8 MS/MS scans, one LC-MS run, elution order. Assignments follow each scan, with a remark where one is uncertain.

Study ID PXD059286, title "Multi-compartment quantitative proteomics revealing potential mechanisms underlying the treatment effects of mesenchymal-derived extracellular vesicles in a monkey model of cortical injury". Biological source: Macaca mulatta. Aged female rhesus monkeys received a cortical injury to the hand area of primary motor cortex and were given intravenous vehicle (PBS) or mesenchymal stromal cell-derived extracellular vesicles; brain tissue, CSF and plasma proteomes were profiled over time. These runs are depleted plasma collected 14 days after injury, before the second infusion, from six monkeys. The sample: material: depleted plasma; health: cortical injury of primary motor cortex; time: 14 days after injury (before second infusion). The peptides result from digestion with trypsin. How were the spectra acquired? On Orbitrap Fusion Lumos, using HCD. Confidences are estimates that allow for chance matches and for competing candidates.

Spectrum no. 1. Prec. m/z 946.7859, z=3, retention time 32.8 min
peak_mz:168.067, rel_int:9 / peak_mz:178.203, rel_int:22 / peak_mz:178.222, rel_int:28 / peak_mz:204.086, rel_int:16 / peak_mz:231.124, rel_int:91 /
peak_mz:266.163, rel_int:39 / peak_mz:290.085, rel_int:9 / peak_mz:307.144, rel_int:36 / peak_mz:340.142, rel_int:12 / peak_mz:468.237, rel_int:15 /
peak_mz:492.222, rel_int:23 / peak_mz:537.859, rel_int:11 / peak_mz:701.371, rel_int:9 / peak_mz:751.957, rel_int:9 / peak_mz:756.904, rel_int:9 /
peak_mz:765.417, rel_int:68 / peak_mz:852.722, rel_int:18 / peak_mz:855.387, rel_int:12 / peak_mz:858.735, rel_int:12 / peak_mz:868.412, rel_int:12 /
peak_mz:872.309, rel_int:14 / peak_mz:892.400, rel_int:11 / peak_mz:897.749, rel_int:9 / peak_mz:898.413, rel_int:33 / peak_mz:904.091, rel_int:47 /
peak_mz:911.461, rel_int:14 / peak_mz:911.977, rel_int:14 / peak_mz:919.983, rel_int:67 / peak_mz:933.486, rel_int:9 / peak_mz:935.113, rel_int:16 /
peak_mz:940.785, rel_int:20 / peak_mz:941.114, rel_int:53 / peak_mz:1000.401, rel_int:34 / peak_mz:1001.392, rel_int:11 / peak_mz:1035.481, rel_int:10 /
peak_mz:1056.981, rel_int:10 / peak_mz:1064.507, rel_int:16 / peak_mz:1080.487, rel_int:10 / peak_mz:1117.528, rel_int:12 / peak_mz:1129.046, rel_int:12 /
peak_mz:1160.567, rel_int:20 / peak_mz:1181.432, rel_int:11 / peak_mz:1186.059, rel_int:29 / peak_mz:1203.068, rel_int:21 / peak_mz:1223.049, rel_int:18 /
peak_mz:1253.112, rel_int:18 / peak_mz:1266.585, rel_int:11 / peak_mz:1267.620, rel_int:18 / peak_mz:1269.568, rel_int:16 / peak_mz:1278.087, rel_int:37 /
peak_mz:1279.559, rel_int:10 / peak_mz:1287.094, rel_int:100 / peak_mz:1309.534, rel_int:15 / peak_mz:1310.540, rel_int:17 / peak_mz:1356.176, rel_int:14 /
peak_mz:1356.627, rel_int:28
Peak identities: 307.14 is y2 +C[+57.0215]K | 492.22 is y4 +GQ | 765.42 is y13^2 | 919.98 is y16^2 +PPD | 1064.51 is y18^2 +C[+57.0215]E | 1129.05 is y19^2 +E | 1186.06 is y20^2 +N | 1287.09 is y21^2 +W[+15.9949] | 904.09 is y22^3 +H | 266.16 is b2 +KH | 468.24 is b3 +W[+15.9949] | 1000.40 is b7 | 1309.53 is b10 +PPD | 1117.53 is b18^2 | 756.90 is y13-NH3^2 | 911.46 is y16-NH3^2 | 1278.09 is y21-H2O^2 | 940.79 is prec-H2O^3 | 941.11 is prec-NH3^3 | 340.14 is internal HW[+15.9949] | 1310.54 is b10 13C
Proposed peptide: KHW[+15.9949]NEC[+57.0215]EPPDSRRPSEIVIGQC[+57.0215]K
Probability correct: 40%
Alternatives: none close

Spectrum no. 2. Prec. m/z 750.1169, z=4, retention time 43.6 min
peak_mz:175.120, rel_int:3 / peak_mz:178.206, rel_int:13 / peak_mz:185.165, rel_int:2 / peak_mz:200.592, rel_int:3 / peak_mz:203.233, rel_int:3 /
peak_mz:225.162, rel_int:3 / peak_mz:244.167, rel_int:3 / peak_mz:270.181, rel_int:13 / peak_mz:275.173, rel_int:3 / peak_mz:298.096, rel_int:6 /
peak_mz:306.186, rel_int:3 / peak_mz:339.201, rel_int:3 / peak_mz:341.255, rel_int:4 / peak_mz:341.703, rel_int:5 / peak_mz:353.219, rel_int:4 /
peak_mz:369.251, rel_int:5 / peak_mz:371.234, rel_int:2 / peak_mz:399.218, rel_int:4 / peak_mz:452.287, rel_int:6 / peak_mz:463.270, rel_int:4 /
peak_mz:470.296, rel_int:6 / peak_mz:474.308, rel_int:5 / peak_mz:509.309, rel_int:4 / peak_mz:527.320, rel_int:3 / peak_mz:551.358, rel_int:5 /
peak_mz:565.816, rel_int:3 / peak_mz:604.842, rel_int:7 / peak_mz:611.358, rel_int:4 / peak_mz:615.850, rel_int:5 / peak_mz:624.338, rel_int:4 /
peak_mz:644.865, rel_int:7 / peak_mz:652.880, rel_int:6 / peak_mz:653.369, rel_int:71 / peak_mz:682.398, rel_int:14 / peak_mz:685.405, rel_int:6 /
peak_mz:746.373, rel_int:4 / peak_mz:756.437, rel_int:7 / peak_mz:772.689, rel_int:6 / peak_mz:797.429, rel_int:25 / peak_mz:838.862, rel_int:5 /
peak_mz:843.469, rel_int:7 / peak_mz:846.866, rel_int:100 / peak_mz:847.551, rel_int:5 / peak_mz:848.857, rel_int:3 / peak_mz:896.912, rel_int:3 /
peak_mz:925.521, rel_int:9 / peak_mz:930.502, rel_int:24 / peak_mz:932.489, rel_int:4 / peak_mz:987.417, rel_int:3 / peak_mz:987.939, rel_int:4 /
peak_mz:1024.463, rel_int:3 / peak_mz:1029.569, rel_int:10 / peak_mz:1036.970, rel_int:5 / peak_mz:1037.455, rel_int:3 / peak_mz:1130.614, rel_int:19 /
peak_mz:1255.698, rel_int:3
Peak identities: 175.12 is y1 +R | 474.31 is y4 +IVS | 611.36 is y5 +H | 306.19 is y5^2 | 682.40 is y6 +A | 341.70 is y6^2 | 797.43 is y7 +N[+0.9840] | 399.22 is y7^2 | 925.52 is y8 +K | 463.27 is y8^2 | 604.84 is y11^2 +PSV | 653.37 is y12^2 +P | 846.87 is b14^2 | 1036.97 is b18^2 | 772.69 is b20^3 +KN[+0.9840] | 509.31 is internal PPSVK | 624.34 is internal PPSVKN[+0.9840]
Proposed peptide: WTGRPTC[+57.0215]RDTSC[+57.0215]VDPPSVKN[+0.9840]AHIVSR
Probability correct: 90%
Alternatives: none close
Theoretical neutral mass: 2996.4345 Da | Backbone bonds with an ion: 8 of 25

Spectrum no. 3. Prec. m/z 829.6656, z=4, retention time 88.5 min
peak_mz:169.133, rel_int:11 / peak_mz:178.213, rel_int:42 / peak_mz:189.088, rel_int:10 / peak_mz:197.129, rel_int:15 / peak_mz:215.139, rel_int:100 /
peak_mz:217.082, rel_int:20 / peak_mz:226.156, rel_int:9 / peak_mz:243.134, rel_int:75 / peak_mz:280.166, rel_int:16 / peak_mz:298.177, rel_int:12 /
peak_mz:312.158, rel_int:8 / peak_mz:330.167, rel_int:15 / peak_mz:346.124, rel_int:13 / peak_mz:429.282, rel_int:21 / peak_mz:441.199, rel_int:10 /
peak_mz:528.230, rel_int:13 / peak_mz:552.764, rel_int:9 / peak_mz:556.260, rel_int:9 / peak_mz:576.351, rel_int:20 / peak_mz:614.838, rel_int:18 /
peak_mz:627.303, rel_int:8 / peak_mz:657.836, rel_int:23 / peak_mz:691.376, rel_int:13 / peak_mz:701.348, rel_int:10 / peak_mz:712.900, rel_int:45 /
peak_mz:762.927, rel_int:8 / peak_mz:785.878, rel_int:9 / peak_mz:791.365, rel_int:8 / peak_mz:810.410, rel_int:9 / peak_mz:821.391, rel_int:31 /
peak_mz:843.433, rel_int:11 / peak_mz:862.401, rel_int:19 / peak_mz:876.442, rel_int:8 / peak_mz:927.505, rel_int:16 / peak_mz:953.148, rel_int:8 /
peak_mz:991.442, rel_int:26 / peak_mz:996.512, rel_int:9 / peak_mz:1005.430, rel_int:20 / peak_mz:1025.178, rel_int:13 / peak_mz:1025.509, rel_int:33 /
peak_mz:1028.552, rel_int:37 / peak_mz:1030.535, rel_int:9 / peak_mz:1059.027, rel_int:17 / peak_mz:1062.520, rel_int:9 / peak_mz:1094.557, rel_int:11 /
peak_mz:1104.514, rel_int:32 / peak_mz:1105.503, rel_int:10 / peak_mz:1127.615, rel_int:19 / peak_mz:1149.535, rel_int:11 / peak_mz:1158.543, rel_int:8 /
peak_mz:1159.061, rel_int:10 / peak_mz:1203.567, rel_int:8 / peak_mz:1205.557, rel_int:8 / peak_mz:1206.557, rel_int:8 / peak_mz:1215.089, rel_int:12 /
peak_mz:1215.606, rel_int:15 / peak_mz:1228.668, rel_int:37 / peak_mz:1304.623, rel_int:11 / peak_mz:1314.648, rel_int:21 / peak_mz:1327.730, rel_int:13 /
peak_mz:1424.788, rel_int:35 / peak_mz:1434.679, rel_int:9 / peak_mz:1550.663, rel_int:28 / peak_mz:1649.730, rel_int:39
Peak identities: 429.28 is y4 | 576.35 is y5 +F | 691.38 is y6 +D | 927.51 is y8 +VH | 1028.55 is y9 +T | 1127.62 is y10 +V | 1228.67 is y11 +T | 614.84 is y11^2 | 1327.73 is y12 +V | 1424.79 is y13 +P | 712.90 is y13^2 | 810.41 is y23^3 | 843.43 is y24^3 +V | 876.44 is y25^3 +V | 953.15 is y27^3 +ET | 1025.18 is y29^3 +SE | 243.13 is b2 +LE | 330.17 is b3 +S | 280.17 is y5-NH3^2 | 312.16 is b3-H2O | 441.20 is b4-H2O | 1434.68 is b13-H2O | 1304.62 is b25-NH3^2 | 215.14 is a2 | 169.13 is internal VP-CO | 189.09 is internal ES-CO | 197.13 is internal VP | 217.08 is internal ES | 298.18 is internal PVT | 346.12 is internal ESE | 1025.51 is y29^3 13C
Proposed peptide: LESEETVVLEAHDAN[-17.0265]GDVPVTVTVHDFPGKK
Probability correct: 60%
Alternatives: none close

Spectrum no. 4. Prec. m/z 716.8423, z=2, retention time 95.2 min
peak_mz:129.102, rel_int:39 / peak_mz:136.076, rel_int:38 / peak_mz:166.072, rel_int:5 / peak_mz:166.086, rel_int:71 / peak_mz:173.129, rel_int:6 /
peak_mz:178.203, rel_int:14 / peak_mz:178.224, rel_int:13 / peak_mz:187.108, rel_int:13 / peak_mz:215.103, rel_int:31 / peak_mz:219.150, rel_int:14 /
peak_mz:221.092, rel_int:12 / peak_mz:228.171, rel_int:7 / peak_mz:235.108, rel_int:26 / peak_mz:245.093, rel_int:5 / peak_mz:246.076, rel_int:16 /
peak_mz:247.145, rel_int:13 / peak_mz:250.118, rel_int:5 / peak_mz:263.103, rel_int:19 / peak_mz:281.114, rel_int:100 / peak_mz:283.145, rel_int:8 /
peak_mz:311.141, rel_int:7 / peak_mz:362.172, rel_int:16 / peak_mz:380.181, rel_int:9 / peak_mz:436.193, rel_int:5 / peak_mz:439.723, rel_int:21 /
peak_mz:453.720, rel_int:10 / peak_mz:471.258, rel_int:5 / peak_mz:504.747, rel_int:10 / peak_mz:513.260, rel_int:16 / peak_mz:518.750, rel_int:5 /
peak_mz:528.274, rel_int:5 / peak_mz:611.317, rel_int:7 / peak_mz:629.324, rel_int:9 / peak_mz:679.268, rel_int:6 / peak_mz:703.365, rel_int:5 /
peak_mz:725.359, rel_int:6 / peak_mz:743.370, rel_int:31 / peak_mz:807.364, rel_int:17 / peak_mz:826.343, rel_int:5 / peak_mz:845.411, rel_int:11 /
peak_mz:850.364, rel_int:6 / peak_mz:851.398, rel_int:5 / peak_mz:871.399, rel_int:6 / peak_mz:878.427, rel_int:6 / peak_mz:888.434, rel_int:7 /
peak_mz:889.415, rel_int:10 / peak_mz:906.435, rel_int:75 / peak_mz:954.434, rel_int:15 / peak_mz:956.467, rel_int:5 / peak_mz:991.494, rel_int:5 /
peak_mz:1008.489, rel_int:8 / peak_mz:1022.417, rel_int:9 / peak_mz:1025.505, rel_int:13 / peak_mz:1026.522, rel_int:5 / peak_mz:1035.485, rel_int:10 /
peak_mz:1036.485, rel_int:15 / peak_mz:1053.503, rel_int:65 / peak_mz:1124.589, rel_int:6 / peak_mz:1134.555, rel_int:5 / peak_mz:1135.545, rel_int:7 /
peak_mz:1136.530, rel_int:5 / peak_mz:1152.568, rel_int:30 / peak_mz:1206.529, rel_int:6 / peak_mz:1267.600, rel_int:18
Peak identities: 166.09 is y1 +F | 281.11 is y2 +D | 380.18 is y3 +V | 228.17 is b2 +VK | 471.26 is b5 +GGE | 528.27 is b6 +G | 629.32 is b7 +T | 743.37 is b8 +N | 906.44 is b9 +Y | 453.72 is b9^2 | 1053.50 is b10 +F | 1152.57 is b11 +V | 1267.60 is b12 +D | 263.10 is y2-H2O | 362.17 is y3-H2O | 611.32 is b7-H2O | 725.36 is b8-H2O | 889.42 is b9-NH3 | 1035.49 is b10-H2O | 1036.49 is b10-NH3 | 1134.56 is b11-H2O | 1135.55 is b11-NH3 | 1025.51 is a10 | 187.11 is internal VD-CO | 215.10 is internal VD | 219.15 is internal FV-CO | 247.15 is internal FV | 283.15 is internal YF-CO | 311.14 is internal YF | 136.08 is immonium Y
Proposed peptide: VKGGEGTNYFVDF
Probability correct: 95%
Alternatives: none close
Theoretical neutral mass: 1431.6670 Da | Backbone bonds with an ion: 9 of 12 | Peptide ends: one end was not made by the enzyme

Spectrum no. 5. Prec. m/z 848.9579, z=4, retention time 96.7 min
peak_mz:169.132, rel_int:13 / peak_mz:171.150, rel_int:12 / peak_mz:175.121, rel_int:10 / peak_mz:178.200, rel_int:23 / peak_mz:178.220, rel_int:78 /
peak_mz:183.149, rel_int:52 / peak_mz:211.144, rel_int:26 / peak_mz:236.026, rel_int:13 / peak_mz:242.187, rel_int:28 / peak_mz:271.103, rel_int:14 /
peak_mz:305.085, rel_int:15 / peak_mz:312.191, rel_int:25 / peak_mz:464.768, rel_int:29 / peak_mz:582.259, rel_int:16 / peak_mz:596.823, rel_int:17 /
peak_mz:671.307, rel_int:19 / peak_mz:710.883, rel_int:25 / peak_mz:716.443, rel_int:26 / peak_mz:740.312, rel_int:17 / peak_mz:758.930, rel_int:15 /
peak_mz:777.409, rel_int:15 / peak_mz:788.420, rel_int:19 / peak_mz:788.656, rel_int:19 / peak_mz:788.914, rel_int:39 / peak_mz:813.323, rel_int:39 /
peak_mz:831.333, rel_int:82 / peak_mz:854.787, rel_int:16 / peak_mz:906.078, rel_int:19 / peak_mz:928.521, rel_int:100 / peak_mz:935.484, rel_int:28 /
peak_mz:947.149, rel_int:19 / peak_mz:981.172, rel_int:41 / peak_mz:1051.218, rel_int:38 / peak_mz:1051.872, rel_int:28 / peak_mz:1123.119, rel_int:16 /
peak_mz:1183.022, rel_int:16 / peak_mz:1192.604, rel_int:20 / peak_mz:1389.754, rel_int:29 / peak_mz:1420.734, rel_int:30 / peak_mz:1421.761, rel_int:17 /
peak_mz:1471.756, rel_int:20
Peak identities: 175.12 is y1 +R | 928.52 is y8 | 464.77 is y8^2 | 596.82 is y10^2 +YT | 758.93 is y13^2 +KPV | 935.48 is y16^2 +HTD | 947.15 is y24^3 | 242.19 is b2 +KI | 716.44 is b6 | 788.42 is b20^3 | 312.19 is internal PIT
Proposed peptide: KIPITYDNGFLFIHTDKPVYTPDQSVKVR via the M+1 peak
Probability correct: 85%
Alternatives: none close
Theoretical neutral mass: 3390.7976 Da | Backbone bonds with an ion: 9 of 28

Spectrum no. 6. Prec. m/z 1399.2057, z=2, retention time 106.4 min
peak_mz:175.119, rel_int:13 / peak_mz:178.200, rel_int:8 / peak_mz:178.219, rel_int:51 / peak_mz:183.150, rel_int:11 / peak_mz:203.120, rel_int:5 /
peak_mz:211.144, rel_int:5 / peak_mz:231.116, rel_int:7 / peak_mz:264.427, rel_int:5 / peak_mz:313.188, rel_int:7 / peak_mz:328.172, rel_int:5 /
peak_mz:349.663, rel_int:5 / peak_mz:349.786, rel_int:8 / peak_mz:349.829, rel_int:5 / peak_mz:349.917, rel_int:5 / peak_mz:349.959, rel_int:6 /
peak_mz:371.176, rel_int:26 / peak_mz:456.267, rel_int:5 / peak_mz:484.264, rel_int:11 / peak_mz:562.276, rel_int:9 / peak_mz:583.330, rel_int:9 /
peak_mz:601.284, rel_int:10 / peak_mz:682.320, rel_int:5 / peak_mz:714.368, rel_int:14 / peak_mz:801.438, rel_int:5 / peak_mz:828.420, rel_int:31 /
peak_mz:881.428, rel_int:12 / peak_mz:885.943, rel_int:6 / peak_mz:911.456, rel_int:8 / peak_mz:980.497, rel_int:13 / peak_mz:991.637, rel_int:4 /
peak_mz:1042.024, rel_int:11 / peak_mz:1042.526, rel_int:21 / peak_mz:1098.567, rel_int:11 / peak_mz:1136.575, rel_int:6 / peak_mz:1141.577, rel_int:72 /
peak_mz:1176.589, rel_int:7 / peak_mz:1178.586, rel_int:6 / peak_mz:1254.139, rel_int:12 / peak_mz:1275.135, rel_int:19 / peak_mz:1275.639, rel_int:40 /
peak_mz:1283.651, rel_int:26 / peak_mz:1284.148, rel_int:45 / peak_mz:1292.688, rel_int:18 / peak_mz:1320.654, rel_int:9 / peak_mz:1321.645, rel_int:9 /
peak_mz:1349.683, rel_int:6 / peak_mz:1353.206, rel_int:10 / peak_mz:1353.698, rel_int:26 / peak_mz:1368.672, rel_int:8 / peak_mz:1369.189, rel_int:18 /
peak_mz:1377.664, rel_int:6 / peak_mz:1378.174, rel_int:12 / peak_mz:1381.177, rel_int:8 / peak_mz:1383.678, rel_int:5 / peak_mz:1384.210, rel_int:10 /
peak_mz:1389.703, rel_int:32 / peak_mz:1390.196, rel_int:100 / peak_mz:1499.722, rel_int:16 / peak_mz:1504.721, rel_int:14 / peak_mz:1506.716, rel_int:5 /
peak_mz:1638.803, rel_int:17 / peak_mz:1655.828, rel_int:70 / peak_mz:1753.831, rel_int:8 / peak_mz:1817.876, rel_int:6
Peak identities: 175.12 is y1 +R | 562.28 is y5 | 881.43 is y8 +GYV | 980.50 is y9 +V | 1292.69 is y12 +VGR | 1655.83 is y15 +YAE | 828.42 is y15^2 | 1042.02 is y19^2 | 1098.57 is y20^2 +L | 1178.59 is y21^2 +C[+57.0215] | 1283.65 is y23^2 +PI | 231.12 is b2 +VM | 328.17 is b3 +P | 601.28 is b5 +IC[+57.0215] | 714.37 is b6 +L | 1141.58 is b10 | 1504.72 is b13 +YAE | 1176.59 is y11-NH3 | 1638.80 is y15-NH3 | 1753.83 is y16-NH3 | 1275.14 is y23-NH3^2 | 203.12 is a2 | 1389.70 is prec-H2O^2 | 1390.20 is prec-NH3^2 | 183.15 is internal PI-CO | 211.14 is internal PI | 313.19 is internal PSK | 371.18 is internal PIC[+57.0215] | 484.26 is internal PIC[+57.0215]L | 1042.53 is y19^2 13C | 1275.64 is y23-NH3^2 13C | 1284.15 is y23^2 13C
Proposed peptide: VMPIC[+57.0215]LPSKDYAEVGRVGYVSGWGR via the M+1 peak
Probability correct: 99%
Alternatives: none close
Theoretical neutral mass: 2795.3887 Da | Backbone bonds with an ion: 11 of 24

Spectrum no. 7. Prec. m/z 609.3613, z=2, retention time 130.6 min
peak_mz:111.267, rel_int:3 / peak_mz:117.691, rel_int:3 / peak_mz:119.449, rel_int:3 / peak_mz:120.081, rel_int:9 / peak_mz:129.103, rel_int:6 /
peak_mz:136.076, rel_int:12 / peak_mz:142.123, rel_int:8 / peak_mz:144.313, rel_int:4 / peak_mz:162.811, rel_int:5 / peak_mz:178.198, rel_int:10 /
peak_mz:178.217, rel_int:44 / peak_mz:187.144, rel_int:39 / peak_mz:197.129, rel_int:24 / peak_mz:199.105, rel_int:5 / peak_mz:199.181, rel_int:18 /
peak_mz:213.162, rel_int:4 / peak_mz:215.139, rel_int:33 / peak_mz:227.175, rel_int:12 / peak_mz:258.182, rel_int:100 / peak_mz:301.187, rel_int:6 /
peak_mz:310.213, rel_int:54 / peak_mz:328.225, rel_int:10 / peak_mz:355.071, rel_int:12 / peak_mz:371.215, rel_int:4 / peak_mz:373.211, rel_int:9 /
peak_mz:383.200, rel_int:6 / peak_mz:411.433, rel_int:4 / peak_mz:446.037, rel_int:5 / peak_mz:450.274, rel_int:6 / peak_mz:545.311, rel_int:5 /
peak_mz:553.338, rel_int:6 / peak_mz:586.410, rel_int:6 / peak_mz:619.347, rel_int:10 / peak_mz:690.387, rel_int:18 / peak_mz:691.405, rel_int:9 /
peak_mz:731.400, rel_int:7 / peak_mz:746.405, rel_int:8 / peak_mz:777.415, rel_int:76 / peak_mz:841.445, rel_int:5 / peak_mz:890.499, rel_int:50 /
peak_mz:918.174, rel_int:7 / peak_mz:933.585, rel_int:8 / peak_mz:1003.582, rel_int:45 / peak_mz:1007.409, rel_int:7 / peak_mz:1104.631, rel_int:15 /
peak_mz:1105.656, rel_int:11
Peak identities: no assignments
Proposed peptide: not identified

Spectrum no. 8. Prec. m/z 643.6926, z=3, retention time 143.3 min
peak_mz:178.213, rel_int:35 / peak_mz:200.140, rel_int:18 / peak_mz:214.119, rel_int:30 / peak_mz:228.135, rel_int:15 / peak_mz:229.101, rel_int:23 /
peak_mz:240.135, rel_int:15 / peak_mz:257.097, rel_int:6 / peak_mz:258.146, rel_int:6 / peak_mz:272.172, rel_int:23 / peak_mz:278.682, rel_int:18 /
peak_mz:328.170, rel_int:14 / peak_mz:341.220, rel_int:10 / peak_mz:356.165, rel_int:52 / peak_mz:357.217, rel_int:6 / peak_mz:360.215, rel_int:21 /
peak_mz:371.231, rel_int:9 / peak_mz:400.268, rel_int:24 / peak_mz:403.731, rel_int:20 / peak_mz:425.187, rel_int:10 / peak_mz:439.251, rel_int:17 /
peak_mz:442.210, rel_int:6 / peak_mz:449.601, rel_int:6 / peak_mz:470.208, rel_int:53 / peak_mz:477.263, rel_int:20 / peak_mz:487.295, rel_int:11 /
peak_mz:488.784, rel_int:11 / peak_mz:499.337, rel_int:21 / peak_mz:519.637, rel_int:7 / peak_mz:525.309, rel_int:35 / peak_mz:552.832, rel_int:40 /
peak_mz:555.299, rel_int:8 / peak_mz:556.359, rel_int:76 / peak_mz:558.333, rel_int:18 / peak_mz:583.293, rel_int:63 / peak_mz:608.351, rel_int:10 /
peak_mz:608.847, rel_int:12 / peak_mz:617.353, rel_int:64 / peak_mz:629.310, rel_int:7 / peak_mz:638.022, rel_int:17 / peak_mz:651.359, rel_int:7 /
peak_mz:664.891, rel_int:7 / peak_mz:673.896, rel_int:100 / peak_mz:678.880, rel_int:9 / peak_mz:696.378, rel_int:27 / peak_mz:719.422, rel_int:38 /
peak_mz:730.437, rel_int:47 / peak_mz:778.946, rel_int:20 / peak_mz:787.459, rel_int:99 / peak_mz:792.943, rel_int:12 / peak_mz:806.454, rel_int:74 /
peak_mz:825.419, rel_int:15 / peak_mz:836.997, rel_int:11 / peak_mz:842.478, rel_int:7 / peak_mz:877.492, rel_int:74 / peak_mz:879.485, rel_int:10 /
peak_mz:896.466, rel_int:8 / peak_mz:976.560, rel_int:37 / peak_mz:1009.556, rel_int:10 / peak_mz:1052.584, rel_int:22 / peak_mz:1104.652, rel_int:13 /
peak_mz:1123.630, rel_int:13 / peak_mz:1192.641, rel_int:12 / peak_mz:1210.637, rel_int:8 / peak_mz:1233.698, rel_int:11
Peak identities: 272.17 is y2 +PR | 400.27 is y3 +K | 499.34 is y4 +V | 556.36 is y5 +G | 278.68 is y5^2 | 719.42 is y6 +Y | 360.22 is y6^2 | 806.45 is y7 +S | 403.73 is y7^2 | 877.49 is y8 +A | 439.25 is y8^2 | 976.56 is y9 +V | 488.78 is y9^2 | 1104.65 is y10 +K | 552.83 is y10^2 | 1233.70 is y11 +E | 617.35 is y11^2 | 673.90 is y12^2 +I | 730.44 is y13^2 +L | 787.46 is y14^2 +N | 525.31 is y14^3 | 837.00 is y15^2 +V | 558.33 is y15^3 | 257.10 is b2 +C[+39.9949]L | 356.17 is b3 +V | 470.21 is b4 +N | 583.29 is b5 +L | 696.38 is b6 +I | 825.42 is b7 +E | 477.26 is b8^2 +K | 1052.58 is b9 +V | 1123.63 is b10 +A | 608.35 is y11-H2O^2 | 664.89 is y12-H2O^2 | 778.95 is y14-NH3^2 | 1192.64 is b11-H2O | 229.10 is a2 | 328.17 is a3 | 442.21 is a4 | 555.30 is a5 | 638.02 is prec-NH3^3 | 200.14 is internal NL-CO | 214.12 is internal VN | 228.14 is internal NL | 240.14 is internal EK-H2O | 258.15 is internal EK | 341.22 is internal NLI | 357.22 is internal EKV | 371.23 is internal IEK | 608.85 is y11-H2O^2 13C
Proposed peptide: C[+39.9949]LVNLIEKVASYGVKPR
Probability correct: 75%
Alternatives: none close